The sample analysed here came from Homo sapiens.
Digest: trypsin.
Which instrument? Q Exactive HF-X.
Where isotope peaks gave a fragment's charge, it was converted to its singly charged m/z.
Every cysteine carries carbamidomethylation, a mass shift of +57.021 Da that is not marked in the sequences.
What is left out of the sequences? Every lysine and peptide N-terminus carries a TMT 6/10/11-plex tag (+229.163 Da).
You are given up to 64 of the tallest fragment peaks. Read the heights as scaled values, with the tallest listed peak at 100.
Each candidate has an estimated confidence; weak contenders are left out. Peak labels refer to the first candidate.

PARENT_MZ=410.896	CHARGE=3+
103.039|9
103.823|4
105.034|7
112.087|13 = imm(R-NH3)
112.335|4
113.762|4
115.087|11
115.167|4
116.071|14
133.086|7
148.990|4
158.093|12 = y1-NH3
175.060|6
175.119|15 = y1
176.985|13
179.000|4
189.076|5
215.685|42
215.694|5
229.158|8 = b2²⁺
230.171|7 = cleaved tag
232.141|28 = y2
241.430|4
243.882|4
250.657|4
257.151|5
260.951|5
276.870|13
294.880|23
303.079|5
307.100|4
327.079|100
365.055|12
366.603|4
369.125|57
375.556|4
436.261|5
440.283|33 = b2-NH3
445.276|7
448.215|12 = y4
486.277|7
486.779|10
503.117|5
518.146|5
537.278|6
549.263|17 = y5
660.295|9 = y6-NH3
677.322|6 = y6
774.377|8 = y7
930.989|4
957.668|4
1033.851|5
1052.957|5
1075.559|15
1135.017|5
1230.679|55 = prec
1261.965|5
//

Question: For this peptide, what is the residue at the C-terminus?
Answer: The residue is arginine (R).

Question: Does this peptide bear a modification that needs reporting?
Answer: No.

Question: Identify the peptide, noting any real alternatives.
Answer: ARPQTSEGR
How sure: confident, 99%

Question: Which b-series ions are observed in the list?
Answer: b2.

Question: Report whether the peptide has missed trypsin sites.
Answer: Count: 0.

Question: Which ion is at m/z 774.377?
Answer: The identity of the m/z 774.377 peak is y7: the last 7 residues (PQTSEGR), charge 1+.

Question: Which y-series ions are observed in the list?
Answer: y1, y2, y4, y5, y6 and y7.